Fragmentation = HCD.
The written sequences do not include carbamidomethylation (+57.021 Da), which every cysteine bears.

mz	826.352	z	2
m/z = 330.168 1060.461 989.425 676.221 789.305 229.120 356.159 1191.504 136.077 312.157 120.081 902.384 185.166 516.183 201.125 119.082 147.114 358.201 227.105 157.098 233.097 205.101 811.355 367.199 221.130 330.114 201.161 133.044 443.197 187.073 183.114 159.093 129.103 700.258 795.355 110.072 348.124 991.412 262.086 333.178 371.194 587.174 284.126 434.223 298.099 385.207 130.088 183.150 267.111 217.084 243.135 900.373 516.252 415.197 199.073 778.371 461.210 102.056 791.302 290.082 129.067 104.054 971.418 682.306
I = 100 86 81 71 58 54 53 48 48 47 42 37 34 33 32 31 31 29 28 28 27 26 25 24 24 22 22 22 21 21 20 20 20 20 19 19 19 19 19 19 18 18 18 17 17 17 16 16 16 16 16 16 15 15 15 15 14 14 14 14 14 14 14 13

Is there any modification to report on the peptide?
No.

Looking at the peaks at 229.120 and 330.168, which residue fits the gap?
The residue matching the gap of 101.048 is threonine (T), residue mass 101.048.

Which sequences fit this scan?
LDTMMASLLCCHEA
Confidence: fairly high

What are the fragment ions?
  356.159 y3
  676.221 y5
  789.305 y6
  902.384 y7
  989.425 y8
  1060.461 y9
  1191.504 y10
  229.120 b2
  330.168 b3
  461.210 b4
  971.418 y8-18
  312.157 b3-18
  443.197 b4-18
  201.125 a2
  199.073 internal-DT-18
  205.101 internal-TM-28
  217.084 internal-DT
  233.097 internal-TM
  267.111 internal-HE
  298.099 internal-CH
  330.114 internal-DTM-18
  348.124 internal-DTM
  587.174 internal-CCHE
  102.056 imm E
  104.054 imm M
  110.072 imm H
  133.044 imm C(cam)

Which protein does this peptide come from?
Alcohol dehydrogenase 1A (ADH1A, P07327), residues 273 to 286; number of other genes with the same peptide: 2.

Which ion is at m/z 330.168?
The ion b3 gives the peak at m/z 330.168; it corresponds to the first 3 residues (LDT), charge 1+.

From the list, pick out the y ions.
y3, y5, y6, y7, y8, y9 and y10.

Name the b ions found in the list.
b2, b3 and b4.